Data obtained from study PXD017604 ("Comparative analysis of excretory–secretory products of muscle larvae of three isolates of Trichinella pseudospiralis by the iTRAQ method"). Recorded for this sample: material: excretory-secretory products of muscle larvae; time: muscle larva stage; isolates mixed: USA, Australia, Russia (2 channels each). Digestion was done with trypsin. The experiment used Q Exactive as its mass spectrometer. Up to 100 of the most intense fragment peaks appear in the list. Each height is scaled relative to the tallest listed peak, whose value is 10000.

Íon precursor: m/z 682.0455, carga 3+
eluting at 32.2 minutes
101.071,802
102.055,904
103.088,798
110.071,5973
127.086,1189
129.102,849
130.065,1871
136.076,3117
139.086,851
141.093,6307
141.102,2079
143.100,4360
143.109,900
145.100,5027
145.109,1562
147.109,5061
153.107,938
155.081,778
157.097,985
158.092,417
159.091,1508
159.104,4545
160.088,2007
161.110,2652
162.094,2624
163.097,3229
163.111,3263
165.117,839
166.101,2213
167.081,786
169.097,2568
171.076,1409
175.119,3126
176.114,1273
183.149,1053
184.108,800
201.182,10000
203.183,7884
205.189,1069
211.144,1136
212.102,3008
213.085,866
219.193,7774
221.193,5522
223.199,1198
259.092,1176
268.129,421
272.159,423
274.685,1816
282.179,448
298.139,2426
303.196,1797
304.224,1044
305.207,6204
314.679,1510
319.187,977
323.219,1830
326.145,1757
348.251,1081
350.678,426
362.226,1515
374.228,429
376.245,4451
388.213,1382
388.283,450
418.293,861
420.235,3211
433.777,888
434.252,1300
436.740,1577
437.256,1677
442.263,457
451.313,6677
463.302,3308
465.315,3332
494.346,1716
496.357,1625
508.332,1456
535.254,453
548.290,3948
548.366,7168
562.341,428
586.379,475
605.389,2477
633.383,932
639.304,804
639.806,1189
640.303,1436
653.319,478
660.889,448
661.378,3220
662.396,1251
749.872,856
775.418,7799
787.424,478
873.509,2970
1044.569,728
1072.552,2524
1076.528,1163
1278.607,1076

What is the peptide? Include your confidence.
[+304.2054]-DQINPAEVPNNPK[+304.2054], very high

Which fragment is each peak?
[(775.418, "b4"), (548.366, "y2"), (451.313, "y1"), (305.207, "cleaved tag"), (548.290, "b2"), (661.378, "b3"), (420.235, "b1"), (873.509, "y5"), (1072.552, "b7"), (274.685, "y2^2"), (437.256, "y5^2"), (662.396, "y3"), (633.383, "a3"), (102.055, "immonium E"), (101.071, "immonium Q")]

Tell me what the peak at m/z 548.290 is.
m/z: 548.290 | Ion: b2 | Description: the first 2 residues (DQ), charge 1+

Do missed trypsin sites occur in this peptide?
No, none.

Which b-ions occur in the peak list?
b1, b2, b3, b4 and b7.

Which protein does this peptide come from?
Myoglobin (GLBB, A0A0V1HP80), residues 48 to 60.